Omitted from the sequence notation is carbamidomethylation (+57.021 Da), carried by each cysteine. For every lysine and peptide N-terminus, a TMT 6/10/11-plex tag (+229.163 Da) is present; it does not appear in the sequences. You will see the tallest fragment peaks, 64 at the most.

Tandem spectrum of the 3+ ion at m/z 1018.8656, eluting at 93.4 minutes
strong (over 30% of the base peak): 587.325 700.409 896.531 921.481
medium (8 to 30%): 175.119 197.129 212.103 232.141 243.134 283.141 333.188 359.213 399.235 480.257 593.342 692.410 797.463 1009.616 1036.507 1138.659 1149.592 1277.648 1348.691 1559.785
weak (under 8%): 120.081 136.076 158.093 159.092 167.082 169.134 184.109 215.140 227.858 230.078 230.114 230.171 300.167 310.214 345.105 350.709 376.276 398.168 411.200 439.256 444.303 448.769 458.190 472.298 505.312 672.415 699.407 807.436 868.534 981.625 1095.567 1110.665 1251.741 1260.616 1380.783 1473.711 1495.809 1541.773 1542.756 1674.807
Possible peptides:
1. ELDIPVIEIEDPNAQLDGGDVLFTGR | high
Modified residues: only the fixed ones; Formula: C132[13C]4H217N32[15N]O46; Precursor mass error: -0.3 ppm; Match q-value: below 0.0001; Protein: GM09012p (Dmel\CG1764, Q9VYF0); Location: 96-121; Species: Drosophila melanogaster; Residues the ladder does not order: P12-N13
Ion assignments: 175.119 -> y1; 232.141 -> y2; 333.188 -> y3; 480.257 -> y4; 593.342 -> y5; 692.410 -> y6; 807.436 -> y7; 921.481 -> y9; 1036.507 -> y10; 1149.592 -> y11; 1277.648 -> y12; 1348.691 -> y13; 1559.785 -> y15; 1674.807 -> y16; 359.213 -> b1; 472.298 -> b2; 587.325 -> b3; 700.409 -> b4; 797.463 -> b5; 896.531 -> b6; 1009.616 -> b7; 1138.659 -> b8; 1251.741 -> b9; 1380.783 -> b10; 1495.809 -> b11; 158.093 -> y1-NH3; 1260.616 -> y12-NH3; 1541.773 -> y15-H2O; 1542.756 -> y15-NH3; 444.303 -> a2; 672.415 -> a4; 868.534 -> a6; 981.625 -> a7; 1110.665 -> a8; 169.134 -> internal PV-CO; 184.109 -> internal PN-CO; 197.129 -> internal PV; 212.103 -> internal PN; 215.140 -> internal IE-CO; 230.078 -> internal DGG; 243.134 -> internal IE; 283.141 -> internal PNA; 310.214 -> internal IPV; 345.105 -> internal DGGD; 398.168 -> internal DPNA; 411.200 -> internal PNAQ; 439.256 -> internal LDIP; 120.081 -> imm. F; 230.171 -> whole tag

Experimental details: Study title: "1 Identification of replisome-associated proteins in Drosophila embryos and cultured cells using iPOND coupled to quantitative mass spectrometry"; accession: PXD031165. Organism(s): Drosophila melanogaster. Sample conditions: extract: iPOND streptavidin pull-down of EdU-labelled nascent chromatin; multiplexed conditions: EdU pulse and thymidine chase replicates. The digesting enzyme was trypsin. Fragmentation mode: HCD.